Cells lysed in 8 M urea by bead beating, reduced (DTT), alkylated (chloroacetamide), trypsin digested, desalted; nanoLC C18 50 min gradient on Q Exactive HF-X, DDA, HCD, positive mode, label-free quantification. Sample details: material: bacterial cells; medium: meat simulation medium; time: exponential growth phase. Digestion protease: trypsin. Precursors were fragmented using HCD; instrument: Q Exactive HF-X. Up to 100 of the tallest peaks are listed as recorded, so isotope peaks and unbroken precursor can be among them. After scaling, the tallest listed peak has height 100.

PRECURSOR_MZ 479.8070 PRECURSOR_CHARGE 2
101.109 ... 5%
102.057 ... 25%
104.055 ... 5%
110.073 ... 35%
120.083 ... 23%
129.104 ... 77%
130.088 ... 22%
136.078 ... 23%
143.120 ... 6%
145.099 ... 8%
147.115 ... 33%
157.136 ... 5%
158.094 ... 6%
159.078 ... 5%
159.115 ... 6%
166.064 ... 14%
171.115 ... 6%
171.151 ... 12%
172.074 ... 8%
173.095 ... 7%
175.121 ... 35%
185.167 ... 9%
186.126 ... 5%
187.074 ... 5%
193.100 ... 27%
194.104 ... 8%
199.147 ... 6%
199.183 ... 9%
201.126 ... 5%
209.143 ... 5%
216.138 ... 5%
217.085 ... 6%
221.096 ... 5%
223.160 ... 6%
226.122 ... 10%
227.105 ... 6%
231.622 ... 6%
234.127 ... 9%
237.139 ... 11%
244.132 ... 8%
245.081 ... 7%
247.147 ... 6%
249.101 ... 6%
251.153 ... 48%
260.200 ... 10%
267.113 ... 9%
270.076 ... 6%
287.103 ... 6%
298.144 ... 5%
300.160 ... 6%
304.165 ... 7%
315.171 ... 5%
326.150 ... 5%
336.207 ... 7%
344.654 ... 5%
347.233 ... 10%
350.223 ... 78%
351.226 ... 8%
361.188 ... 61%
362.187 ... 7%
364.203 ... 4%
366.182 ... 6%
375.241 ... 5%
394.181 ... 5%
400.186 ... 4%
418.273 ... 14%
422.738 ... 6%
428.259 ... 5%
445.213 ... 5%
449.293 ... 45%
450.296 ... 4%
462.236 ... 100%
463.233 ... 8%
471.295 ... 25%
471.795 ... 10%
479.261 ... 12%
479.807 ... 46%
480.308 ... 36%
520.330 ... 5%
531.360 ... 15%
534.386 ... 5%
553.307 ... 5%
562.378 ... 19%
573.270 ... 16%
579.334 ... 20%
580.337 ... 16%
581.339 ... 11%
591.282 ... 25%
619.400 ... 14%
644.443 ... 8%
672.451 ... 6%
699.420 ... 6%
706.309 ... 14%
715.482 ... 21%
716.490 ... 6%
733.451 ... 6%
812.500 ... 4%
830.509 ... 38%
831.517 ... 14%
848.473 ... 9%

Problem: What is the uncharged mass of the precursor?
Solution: Neutral mass = 2 × (m/z − 1.00728) = 957.599 Da.

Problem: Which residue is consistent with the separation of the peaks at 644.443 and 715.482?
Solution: The interval measures 71.039 and matches alanine (A), residue mass 71.037.

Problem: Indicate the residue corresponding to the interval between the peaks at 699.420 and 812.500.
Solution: The separation is 113.080, consistent with leucine or isoleucine (L/I) at residue mass 113.084.

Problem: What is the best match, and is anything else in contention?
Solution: KDAIIASLK 0.99

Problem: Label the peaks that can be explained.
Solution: 101.109 a1, 129.104 y1-H2O, 130.088 y1-NH3, 147.115 y1, 201.126 y4-NH3++, 216.138 a2, 226.122 b2-H2O, 227.105 b2-NH3, 244.132 b2, 260.200 y2, 298.144 b3-NH3, 315.171 b3, 347.233 y3, 418.273 y4, 428.259 b4, 471.295 p-NH3++, 471.795 p-NH3++ M+1, 479.807 p++, 480.308 p++ M+1, 531.360 y5, 644.443 y6, 699.420 b7, 715.482 y7, 716.490 y7 M+1, 812.500 b8, 830.509 y8, 831.517 y8 M+1

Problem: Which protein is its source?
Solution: Large ribosomal subunit protein bL12 (rplL, A0AB35G103, Leuconostoc gelidum), residues 5 to 13 (other genes whose proteins hold it: 1).